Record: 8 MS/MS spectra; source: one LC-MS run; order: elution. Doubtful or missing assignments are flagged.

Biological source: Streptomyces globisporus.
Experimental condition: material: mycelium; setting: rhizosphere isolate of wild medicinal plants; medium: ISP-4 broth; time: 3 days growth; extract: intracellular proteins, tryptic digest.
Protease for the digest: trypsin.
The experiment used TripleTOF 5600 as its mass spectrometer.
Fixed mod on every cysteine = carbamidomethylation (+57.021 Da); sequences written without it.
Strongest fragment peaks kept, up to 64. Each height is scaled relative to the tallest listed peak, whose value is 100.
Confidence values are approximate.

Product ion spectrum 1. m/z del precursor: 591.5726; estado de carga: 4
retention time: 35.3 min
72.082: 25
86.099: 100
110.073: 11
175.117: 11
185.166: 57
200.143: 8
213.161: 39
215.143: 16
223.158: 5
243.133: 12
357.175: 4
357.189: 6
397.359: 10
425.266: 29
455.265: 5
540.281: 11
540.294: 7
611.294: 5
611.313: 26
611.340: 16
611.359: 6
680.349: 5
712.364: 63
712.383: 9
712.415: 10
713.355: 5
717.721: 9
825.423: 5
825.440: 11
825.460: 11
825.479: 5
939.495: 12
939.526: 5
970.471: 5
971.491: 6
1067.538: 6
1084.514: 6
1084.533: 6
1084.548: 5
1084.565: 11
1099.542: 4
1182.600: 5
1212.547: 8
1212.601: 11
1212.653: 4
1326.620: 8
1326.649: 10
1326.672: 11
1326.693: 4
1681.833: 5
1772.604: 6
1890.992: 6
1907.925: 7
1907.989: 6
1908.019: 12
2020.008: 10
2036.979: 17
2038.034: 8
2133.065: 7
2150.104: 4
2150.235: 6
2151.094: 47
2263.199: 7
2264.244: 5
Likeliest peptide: VLLENLLRTEDGANITADHIR
Posterior probability: 99%
Order not fixed by the main ion series: E4-L6, L7-E10, G12-A13, T16-A17, H19-I20
Peaks accounted for:
72.082: 25 imm. V
86.099: 100 imm. L/I
110.073: 11 imm. H
175.117: 11 y1
185.166: 57 a2
200.143: 8 unknown
213.161: 39 b2
215.143: 16 unknown
223.158: 5 unknown
243.133: 12 int(LE)
357.175: 4 unknown
357.189: 6 unknown
397.359: 10 unknown
425.266: 29 y3
455.265: 5 unknown
540.281: 11 unknown
540.294: 7 y4
611.294: 5 unknown
611.313: 26 unknown
611.340: 16 unknown
611.359: 6 unknown
680.349: 5 unknown
712.364: 63 unknown
712.383: 9 y6
712.415: 10 unknown
713.355: 5 unknown
717.721: 9 y19^3+
825.423: 5 unknown
825.440: 11 unknown
825.460: 11 y7
825.479: 5 unknown
939.495: 12 y8
939.526: 5 unknown
970.471: 5 unknown
971.491: 6 unknown
1067.538: 6 y10
1084.514: 6 unknown
1084.533: 6 unknown
1084.548: 5 unknown
1084.565: 11 unknown
1099.542: 4 unknown
1182.600: 5 y11
1212.547: 8 unknown
1212.601: 11 unknown
1212.653: 4 unknown
1326.620: 8 unknown
1326.649: 10 unknown
1326.672: 11 unknown
1326.693: 4 unknown
1681.833: 5 y15
1772.604: 6 unknown
1890.992: 6 y17-H2O
1907.925: 7 unknown
1907.989: 6 unknown
1908.019: 12 unknown
2020.008: 10 y18-H2O
2036.979: 17 unknown
2038.034: 8 y18
2133.065: 7 y19-H2O
2150.104: 4 unknown
2150.235: 6 unknown
2151.094: 47 y19
2263.199: 7 unknown
2264.244: 5 y20

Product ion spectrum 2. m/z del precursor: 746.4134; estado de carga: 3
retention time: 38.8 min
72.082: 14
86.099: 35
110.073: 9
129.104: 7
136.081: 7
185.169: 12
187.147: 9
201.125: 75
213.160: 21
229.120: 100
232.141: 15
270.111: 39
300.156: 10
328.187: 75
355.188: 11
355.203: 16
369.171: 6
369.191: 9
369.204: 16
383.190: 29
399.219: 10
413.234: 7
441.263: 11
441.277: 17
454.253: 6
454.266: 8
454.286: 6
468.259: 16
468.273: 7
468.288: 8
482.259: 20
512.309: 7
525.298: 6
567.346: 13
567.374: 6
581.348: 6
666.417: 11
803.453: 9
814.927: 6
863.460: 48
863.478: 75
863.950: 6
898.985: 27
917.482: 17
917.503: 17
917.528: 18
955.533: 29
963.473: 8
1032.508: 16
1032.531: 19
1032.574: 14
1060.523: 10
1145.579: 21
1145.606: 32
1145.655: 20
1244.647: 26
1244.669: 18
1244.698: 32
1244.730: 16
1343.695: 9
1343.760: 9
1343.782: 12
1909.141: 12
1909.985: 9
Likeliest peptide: DLVLAPGDLVVLDNHVVVHGR
Posterior probability: 99%
Order not fixed by the main ion series: D1-L2, P6-L9, G20-R21
Peaks accounted for:
72.082: 14 imm. V
86.099: 35 imm. L/I
110.073: 9 imm. H
129.104: 7 unknown
136.081: 7 unknown
185.169: 12 unknown
187.147: 9 unknown
201.125: 75 a2
213.160: 21 int(LV)
229.120: 100 b2
232.141: 15 y2
270.111: 39 int(PGD)
300.156: 10 unknown
328.187: 75 b3
355.188: 11 unknown
355.203: 16 unknown
369.171: 6 unknown
369.191: 9 unknown
369.204: 16 y3
383.190: 29 unknown
399.219: 10 unknown
413.234: 7 unknown
441.263: 11 unknown
441.277: 17 b4
454.253: 6 unknown
454.266: 8 unknown
454.286: 6 unknown
468.259: 16 unknown
468.273: 7 y4
468.288: 8 unknown
482.259: 20 int(PGDLV)
512.309: 7 b5
525.298: 6 unknown
567.346: 13 y5
567.374: 6 unknown
581.348: 6 unknown
666.417: 11 y6
803.453: 9 y7
814.927: 6 unknown
863.460: 48 unknown
863.478: 75 y16^2+
863.950: 6 unknown
898.985: 27 y17^2+
917.482: 17 unknown
917.503: 17 y8
917.528: 18 unknown
955.533: 29 y18^2+
963.473: 8 unknown
1032.508: 16 unknown
1032.531: 19 y9
1032.574: 14 unknown
1060.523: 10 unknown
1145.579: 21 unknown
1145.606: 32 y10
1145.655: 20 unknown
1244.647: 26 unknown
1244.669: 18 unknown
1244.698: 32 y11
1244.730: 16 unknown
1343.695: 9 unknown
1343.760: 9 y12
1343.782: 12 unknown
1909.141: 12 unknown
1909.985: 9 unknown

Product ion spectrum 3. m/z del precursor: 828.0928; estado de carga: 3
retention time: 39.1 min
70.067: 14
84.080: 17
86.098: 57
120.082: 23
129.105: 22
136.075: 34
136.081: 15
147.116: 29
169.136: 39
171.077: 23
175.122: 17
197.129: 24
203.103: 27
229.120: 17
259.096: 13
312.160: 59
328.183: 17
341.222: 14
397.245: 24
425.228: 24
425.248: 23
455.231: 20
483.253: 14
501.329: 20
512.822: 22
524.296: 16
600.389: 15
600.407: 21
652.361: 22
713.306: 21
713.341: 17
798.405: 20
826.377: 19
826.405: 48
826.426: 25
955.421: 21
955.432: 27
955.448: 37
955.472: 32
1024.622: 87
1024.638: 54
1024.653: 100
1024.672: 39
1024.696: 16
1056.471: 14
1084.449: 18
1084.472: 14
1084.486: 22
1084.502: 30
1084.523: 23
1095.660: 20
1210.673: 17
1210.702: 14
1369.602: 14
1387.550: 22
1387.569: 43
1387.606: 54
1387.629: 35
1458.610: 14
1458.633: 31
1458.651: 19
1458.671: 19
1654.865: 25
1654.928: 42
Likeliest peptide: YYRETIEESTDAPVDIVQILK
Posterior probability: 90%
From protein: Inositol-1-phosphate synthase (EC) (SGL43_03922, A0ABM9GZX2)
Position in protein: 103-123
Order not fixed by the main ion series: Y1-I6, E8-T10, P13-I16, V17-K21
Peaks accounted for:
70.067: 14 unknown
84.080: 17 imm. K-NH3
86.098: 57 imm. L/I
120.082: 23 unknown
129.105: 22 unknown
136.075: 34 imm. Y
136.081: 15 unknown
147.116: 29 unknown
169.136: 39 unknown
171.077: 23 unknown
175.122: 17 unknown
197.129: 24 unknown
203.103: 27 unknown
229.120: 17 unknown
259.096: 13 unknown
312.160: 59 unknown
328.183: 17 int(VDI)
341.222: 14 unknown
397.245: 24 unknown
425.228: 24 unknown
425.248: 23 unknown
455.231: 20 unknown
483.253: 14 unknown
501.329: 20 unknown
512.822: 22 y9^2+
524.296: 16 unknown
600.389: 15 unknown
600.407: 21 y5
652.361: 22 int(PVDIVQ)
713.306: 21 unknown
713.341: 17 unknown
798.405: 20 unknown
826.377: 19 unknown
826.405: 48 b6
826.426: 25 unknown
955.421: 21 unknown
955.432: 27 unknown
955.448: 37 b7
955.472: 32 unknown
1024.622: 87 unknown
1024.638: 54 y9
1024.653: 100 unknown
1024.672: 39 unknown
1024.696: 16 unknown
1056.471: 14 unknown
1084.449: 18 unknown
1084.472: 14 unknown
1084.486: 22 unknown
1084.502: 30 unknown
1084.523: 23 unknown
1095.660: 20 unknown
1210.673: 17 unknown
1210.702: 14 y11
1369.602: 14 unknown
1387.550: 22 unknown
1387.569: 43 unknown
1387.606: 54 b11
1387.629: 35 unknown
1458.610: 14 unknown
1458.633: 31 b12
1458.651: 19 unknown
1458.671: 19 unknown
1654.865: 25 unknown
1654.928: 42 unknown

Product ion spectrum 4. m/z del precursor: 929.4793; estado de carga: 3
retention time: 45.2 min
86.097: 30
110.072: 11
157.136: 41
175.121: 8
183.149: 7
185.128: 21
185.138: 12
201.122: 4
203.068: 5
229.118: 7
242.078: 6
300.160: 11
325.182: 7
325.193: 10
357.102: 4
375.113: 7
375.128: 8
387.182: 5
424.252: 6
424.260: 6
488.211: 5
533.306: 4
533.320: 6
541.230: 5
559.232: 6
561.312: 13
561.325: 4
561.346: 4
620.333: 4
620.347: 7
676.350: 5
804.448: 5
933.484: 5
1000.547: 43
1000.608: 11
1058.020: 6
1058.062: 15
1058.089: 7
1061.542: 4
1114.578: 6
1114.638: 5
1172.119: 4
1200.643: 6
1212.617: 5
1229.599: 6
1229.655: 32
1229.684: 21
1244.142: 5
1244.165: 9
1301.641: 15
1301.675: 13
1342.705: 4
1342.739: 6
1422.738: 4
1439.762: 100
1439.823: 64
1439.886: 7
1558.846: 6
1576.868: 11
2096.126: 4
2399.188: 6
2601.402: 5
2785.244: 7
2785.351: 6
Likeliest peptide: ALDSGDLDPINVHPLPAQEAILNAFR
Posterior probability: 99%
Order not fixed by the main ion series: A1-L2, P9-V12, P16-I21, L22-F25
Peaks accounted for:
86.097: 30 imm. L/I
110.072: 11 imm. H
157.136: 41 a2
175.121: 8 y1
183.149: 7 unknown
185.128: 21 b2
185.138: 12 unknown
201.122: 4 int(LD-CO)
203.068: 5 unknown
229.118: 7 int(LD)
242.078: 6 unknown
300.160: 11 b3
325.182: 7 int(PIN)
325.193: 10 unknown
357.102: 4 unknown
375.113: 7 int(DSGD)
375.128: 8 unknown
387.182: 5 b4
424.252: 6 int(PINV)
424.260: 6 unknown
488.211: 5 unknown
533.306: 4 unknown
533.320: 6 unknown
541.230: 5 b6-H2O
559.232: 6 b6
561.312: 13 int(PINVH)
561.325: 4 unknown
561.346: 4 unknown
620.333: 4 unknown
620.347: 7 y5
676.350: 5 unknown
804.448: 5 unknown
933.484: 5 unknown
1000.547: 43 y18^2+
1000.608: 11 unknown
1058.020: 6 unknown
1058.062: 15 y19^2+
1058.089: 7 unknown
1061.542: 4 unknown
1114.578: 6 y10-H2O
1114.638: 5 unknown
1172.119: 4 y21^2+
1200.643: 6 y22^2+
1212.617: 5 y11-NH3
1229.599: 6 unknown
1229.655: 32 y11
1229.684: 21 unknown
1244.142: 5 y23^2+
1244.165: 9 unknown
1301.641: 15 unknown
1301.675: 13 y24^2+
1342.705: 4 unknown
1342.739: 6 y12
1422.738: 4 y13-NH3
1439.762: 100 unknown
1439.823: 64 y13
1439.886: 7 unknown
1558.846: 6 y14-H2O
1576.868: 11 y14
2096.126: 4 unknown
2399.188: 6 unknown
2601.402: 5 unknown
2785.244: 7 unknown
2785.351: 6 unknown

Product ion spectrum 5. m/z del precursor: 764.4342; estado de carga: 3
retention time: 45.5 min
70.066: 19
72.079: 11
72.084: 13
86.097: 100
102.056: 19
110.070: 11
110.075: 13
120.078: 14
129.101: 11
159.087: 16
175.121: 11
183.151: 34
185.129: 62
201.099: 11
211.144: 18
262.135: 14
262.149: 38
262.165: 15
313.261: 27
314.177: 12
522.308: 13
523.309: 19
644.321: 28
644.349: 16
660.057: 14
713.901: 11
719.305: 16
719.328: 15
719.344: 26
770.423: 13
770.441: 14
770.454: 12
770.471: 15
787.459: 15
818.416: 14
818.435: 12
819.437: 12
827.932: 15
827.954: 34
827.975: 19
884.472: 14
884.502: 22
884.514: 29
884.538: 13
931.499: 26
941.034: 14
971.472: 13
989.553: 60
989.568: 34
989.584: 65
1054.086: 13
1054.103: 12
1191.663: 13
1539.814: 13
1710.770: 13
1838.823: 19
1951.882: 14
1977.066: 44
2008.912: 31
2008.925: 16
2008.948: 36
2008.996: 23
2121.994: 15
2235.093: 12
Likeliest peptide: LAEPLLDITIRPGDALLLDSR
Posterior probability: 99%
From protein: AAA ATPase forming ring-shaped complexes (arc, A0ABM9H1I6)
Position in protein: 185-205
Order not fixed by the main ion series: L1-A2, T9-D14, A15-D19
Peaks accounted for:
70.066: 19 imm. P
72.079: 11 unknown
72.084: 13 unknown
86.097: 100 imm. L/I
102.056: 19 imm. E
110.070: 11 unknown
110.075: 13 unknown
120.078: 14 unknown
129.101: 11 unknown
159.087: 16 unknown
175.121: 11 y1
183.151: 34 unknown
185.129: 62 b2
201.099: 11 unknown
211.144: 18 unknown
262.135: 14 unknown
262.149: 38 y2
262.165: 15 unknown
313.261: 27 unknown
314.177: 12 b3
522.308: 13 unknown
523.309: 19 unknown
644.321: 28 unknown
644.349: 16 unknown
660.057: 14 unknown
713.901: 11 y13^2+
719.305: 16 unknown
719.328: 15 unknown
719.344: 26 unknown
770.423: 13 unknown
770.441: 14 y14^2+
770.454: 12 unknown
770.471: 15 unknown
787.459: 15 y7
818.416: 14 unknown
818.435: 12 unknown
819.437: 12 y15-NH3^2+
827.932: 15 unknown
827.954: 34 y15^2+
827.975: 19 unknown
884.472: 14 y8-H2O
884.502: 22 y16^2+
884.514: 29 unknown
884.538: 13 unknown
931.499: 26 unknown
941.034: 14 y17^2+
971.472: 13 unknown
989.553: 60 unknown
989.568: 34 y18^2+
989.584: 65 unknown
1054.086: 13 y19^2+
1054.103: 12 unknown
1191.663: 13 unknown
1539.814: 13 unknown
1710.770: 13 unknown
1838.823: 19 unknown
1951.882: 14 unknown
1977.066: 44 unknown
2008.912: 31 unknown
2008.925: 16 unknown
2008.948: 36 unknown
2008.996: 23 unknown
2121.994: 15 unknown
2235.093: 12 unknown

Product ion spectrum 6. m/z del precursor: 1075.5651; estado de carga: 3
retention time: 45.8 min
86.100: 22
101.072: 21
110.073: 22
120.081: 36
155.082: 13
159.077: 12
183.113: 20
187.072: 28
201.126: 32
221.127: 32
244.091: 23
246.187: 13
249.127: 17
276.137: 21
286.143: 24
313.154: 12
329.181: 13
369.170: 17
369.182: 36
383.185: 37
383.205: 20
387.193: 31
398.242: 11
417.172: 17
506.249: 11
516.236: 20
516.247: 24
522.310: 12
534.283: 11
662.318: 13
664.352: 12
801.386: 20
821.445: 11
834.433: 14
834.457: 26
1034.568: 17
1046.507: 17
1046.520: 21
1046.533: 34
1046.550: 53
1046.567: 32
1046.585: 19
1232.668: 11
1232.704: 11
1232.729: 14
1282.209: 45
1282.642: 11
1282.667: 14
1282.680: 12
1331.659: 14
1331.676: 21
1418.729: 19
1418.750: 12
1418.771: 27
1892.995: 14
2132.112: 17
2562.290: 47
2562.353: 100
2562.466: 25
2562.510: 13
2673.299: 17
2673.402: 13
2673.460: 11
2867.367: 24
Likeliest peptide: ADVTFQPGTGITGIHLSVVGEVPGLDEAAFVK
Posterior probability: 60%
Other possibilities: other (40%)
Peaks accounted for:
86.100: 22 unknown
101.072: 21 imm. Q
110.073: 22 imm. H
120.081: 36 imm. F
155.082: 13 unknown
159.077: 12 a2
183.113: 20 unknown
187.072: 28 b2
201.126: 32 unknown
221.127: 32 unknown
244.091: 23 unknown
246.187: 13 y2
249.127: 17 unknown
276.137: 21 unknown
286.143: 24 b3
313.154: 12 int(PGTG)
329.181: 13 int(GTGI)
369.170: 17 unknown
369.182: 36 b4-H2O
383.185: 37 unknown
383.205: 20 unknown
387.193: 31 b4
398.242: 11 unknown
417.172: 17 unknown
506.249: 11 unknown
516.236: 20 unknown
516.247: 24 b5-H2O
522.310: 12 unknown
534.283: 11 unknown
662.318: 13 b6
664.352: 12 unknown
801.386: 20 unknown
821.445: 11 unknown
834.433: 14 unknown
834.457: 26 unknown
1034.568: 17 unknown
1046.507: 17 unknown
1046.520: 21 unknown
1046.533: 34 unknown
1046.550: 53 y10
1046.567: 32 unknown
1046.585: 19 unknown
1232.668: 11 unknown
1232.704: 11 unknown
1232.729: 14 unknown
1282.209: 45 y26^2+
1282.642: 11 unknown
1282.667: 14 unknown
1282.680: 12 unknown
1331.659: 14 unknown
1331.676: 21 y13
1418.729: 19 unknown
1418.750: 12 unknown
1418.771: 27 unknown
1892.995: 14 unknown
2132.112: 17 unknown
2562.290: 47 unknown
2562.353: 100 unknown
2562.466: 25 unknown
2562.510: 13 unknown
2673.299: 17 b27-NH3
2673.402: 13 y27-H2O
2673.460: 11 unknown
2867.367: 24 unknown

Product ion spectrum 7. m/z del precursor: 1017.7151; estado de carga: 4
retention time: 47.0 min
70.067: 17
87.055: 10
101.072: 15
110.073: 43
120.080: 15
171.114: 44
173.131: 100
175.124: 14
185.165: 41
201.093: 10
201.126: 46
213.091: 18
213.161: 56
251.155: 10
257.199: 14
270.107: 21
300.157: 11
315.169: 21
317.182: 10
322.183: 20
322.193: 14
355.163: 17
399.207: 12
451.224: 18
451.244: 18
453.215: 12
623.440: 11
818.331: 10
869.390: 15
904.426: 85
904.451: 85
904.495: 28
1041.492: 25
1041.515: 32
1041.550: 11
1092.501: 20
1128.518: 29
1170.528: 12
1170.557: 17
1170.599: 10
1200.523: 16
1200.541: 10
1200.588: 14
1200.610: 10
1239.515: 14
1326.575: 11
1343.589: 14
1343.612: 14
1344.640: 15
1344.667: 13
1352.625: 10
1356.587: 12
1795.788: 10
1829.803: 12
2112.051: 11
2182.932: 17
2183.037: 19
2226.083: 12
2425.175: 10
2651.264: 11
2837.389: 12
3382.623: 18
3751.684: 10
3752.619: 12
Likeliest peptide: TVNPDGTPGDWYLHLFAPEQPDFNWEHPAVADEFR
Posterior probability: 90%
Order not fixed by the main ion series: T1-V2, P4-T7, P8-A17, P18-Q20, P21-W25, P28-D32, F34-R35
Peaks accounted for:
70.067: 17 imm. P
87.055: 10 imm. N
101.072: 15 imm. Q
110.073: 43 imm. H
120.080: 15 imm. F
171.114: 44 unknown
173.131: 100 a2
175.124: 14 unknown
185.165: 41 unknown
201.093: 10 unknown
201.126: 46 b2
213.091: 18 unknown
213.161: 56 unknown
251.155: 10 unknown
257.199: 14 unknown
270.107: 21 int(PDG)
300.157: 11 unknown
315.169: 21 b3
317.182: 10 unknown
322.183: 20 y2
322.193: 14 unknown
355.163: 17 int(PEQ)
399.207: 12 unknown
451.224: 18 y3
451.244: 18 unknown
453.215: 12 unknown
623.440: 11 unknown
818.331: 10 unknown
869.390: 15 unknown
904.426: 85 unknown
904.451: 85 y8
904.495: 28 unknown
1041.492: 25 unknown
1041.515: 32 y9
1041.550: 11 unknown
1092.501: 20 y18^2+
1128.518: 29 y28^3+
1170.528: 12 unknown
1170.557: 17 y10
1170.599: 10 unknown
1200.523: 16 unknown
1200.541: 10 unknown
1200.588: 14 unknown
1200.610: 10 unknown
1239.515: 14 unknown
1326.575: 11 unknown
1343.589: 14 unknown
1343.612: 14 unknown
1344.640: 15 unknown
1344.667: 13 unknown
1352.625: 10 unknown
1356.587: 12 unknown
1795.788: 10 unknown
1829.803: 12 y15
2112.051: 11 unknown
2182.932: 17 unknown
2183.037: 19 unknown
2226.083: 12 unknown
2425.175: 10 unknown
2651.264: 11 unknown
2837.389: 12 unknown
3382.623: 18 unknown
3751.684: 10 unknown
3752.619: 12 unknown

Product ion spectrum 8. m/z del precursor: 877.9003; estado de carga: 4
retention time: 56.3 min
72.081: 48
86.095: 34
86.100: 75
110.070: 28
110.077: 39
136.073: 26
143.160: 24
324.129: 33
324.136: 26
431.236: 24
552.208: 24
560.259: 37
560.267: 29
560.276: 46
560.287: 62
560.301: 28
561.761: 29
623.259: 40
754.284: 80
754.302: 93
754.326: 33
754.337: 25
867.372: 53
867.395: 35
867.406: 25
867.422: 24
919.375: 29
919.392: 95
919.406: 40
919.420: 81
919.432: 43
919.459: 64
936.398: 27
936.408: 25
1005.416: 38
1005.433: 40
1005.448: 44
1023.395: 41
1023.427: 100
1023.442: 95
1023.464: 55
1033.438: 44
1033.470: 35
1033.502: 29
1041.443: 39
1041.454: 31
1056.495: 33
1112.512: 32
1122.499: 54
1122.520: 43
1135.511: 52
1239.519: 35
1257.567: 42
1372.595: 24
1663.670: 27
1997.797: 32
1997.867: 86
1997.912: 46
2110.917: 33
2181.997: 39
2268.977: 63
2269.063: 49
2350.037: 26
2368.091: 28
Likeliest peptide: DAHPMAMLSSVVSALSTFYQDSHNPFDEQQR
Posterior probability: 90%
Order not fixed by the main ion series: D1-H3, P4-A6, S13-A14, L15-Q20, S22-H23, P25-D27, Q29-R31
Peaks accounted for:
72.081: 48 imm. V
86.095: 34 imm. L/I
86.100: 75 unknown
110.070: 28 imm. H
110.077: 39 unknown
136.073: 26 imm. Y
143.160: 24 unknown
324.129: 33 b3
324.136: 26 unknown
431.236: 24 y3
552.208: 24 unknown
560.259: 37 unknown
560.267: 29 unknown
560.276: 46 y4
560.287: 62 unknown
560.301: 28 unknown
561.761: 29 b11-H2O^2+
623.259: 40 b6
754.284: 80 unknown
754.302: 93 b7
754.326: 33 unknown
754.337: 25 unknown
867.372: 53 unknown
867.395: 35 b8
867.406: 25 unknown
867.422: 24 unknown
919.375: 29 unknown
919.392: 95 unknown
919.406: 40 unknown
919.420: 81 unknown
919.432: 43 y7
919.459: 64 unknown
936.398: 27 unknown
936.408: 25 b9-H2O
1005.416: 38 unknown
1005.433: 40 unknown
1005.448: 44 unknown
1023.395: 41 unknown
1023.427: 100 unknown
1023.442: 95 b10-H2O
1023.464: 55 unknown
1033.438: 44 unknown
1033.470: 35 y8
1033.502: 29 unknown
1041.443: 39 unknown
1041.454: 31 b10
1056.495: 33 y17^2+
1112.512: 32 unknown
1122.499: 54 b11-H2O
1122.520: 43 unknown
1135.511: 52 y19^2+
1239.519: 35 unknown
1257.567: 42 y10
1372.595: 24 y11
1663.670: 27 unknown
1997.797: 32 unknown
1997.867: 86 unknown
1997.912: 46 unknown
2110.917: 33 unknown
2181.997: 39 unknown
2268.977: 63 unknown
2269.063: 49 unknown
2350.037: 26 unknown
2368.091: 28 unknown